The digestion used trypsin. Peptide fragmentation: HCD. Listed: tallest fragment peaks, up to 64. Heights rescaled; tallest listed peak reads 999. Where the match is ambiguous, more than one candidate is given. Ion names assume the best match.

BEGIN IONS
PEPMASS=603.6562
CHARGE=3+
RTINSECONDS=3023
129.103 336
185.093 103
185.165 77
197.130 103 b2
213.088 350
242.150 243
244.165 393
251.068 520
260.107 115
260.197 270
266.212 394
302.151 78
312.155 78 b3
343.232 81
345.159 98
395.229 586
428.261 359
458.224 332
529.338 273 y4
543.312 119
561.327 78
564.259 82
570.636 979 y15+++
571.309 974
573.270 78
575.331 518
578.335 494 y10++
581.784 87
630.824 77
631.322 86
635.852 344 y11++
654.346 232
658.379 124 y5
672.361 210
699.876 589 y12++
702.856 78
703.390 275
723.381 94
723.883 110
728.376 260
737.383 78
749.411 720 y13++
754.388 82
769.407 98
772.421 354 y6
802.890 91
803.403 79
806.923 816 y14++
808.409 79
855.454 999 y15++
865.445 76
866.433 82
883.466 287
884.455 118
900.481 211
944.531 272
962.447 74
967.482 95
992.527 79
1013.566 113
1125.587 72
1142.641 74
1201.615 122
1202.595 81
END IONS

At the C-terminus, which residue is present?
Arginine, i.e. R.

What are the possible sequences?
VPDVQDGVRANELQLR 90%